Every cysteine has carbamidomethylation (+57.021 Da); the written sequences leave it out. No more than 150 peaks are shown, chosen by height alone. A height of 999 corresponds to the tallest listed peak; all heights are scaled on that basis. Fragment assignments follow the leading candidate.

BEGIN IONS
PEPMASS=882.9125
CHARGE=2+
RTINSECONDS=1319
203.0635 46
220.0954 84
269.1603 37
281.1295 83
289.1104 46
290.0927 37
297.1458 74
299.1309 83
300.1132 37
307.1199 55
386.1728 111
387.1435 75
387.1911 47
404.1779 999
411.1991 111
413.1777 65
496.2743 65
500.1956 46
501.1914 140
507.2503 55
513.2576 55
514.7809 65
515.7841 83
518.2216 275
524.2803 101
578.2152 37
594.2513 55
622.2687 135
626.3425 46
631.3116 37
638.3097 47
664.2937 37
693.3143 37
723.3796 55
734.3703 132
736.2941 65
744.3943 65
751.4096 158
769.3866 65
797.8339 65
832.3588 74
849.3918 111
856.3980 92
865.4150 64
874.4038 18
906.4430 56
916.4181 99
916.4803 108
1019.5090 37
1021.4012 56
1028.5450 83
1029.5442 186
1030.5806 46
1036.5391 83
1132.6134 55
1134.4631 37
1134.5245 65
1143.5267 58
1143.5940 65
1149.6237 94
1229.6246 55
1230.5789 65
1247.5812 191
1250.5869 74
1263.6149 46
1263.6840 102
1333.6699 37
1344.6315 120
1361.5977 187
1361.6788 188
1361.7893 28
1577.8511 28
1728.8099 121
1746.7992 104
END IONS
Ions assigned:
203.0635,y2-17
220.0954,y2
289.1104,y3-18
290.0927,y3-17
307.1199,y3
386.1728,y4-18
387.1435,y4-17
404.1779,y4
411.1991,b4-98
413.1777,internal NPSN
501.1914,y5-17
518.2216,y5
524.2803,b5-98
622.2687,b5
631.3116,y6
736.2941,b6
744.3943,y7
751.4096,b7-98
832.3588,b7-17
849.3918,b7
874.4038,prec-17^2+
1029.5442,y10
1036.5391,b10-98
1134.5245,b10
1149.6237,b11-98
1230.5789,b11-17
1247.5812,b11
1263.6840,b12-98
1344.6315,b12-17
1361.6788,b12
Ranking:
* NS(+79.97)LNLNLGDILNPSNS | almost certain
PTMs: phosphorylation on S2
Elemental formula: C70H118N21O30P
Theoretical neutral mass: 1763.8091 Da
Share of listed intensity explained: 58%
Backbone bonds with an ion: 9 of 15
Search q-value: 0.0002
Neutral mass: 1763.810 Da
Order not shown by the fragments: N1-L5, G8-D9, N15-S16

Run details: Proteins were digested with trypsin. Spectra were acquired on TripleTOF 5600.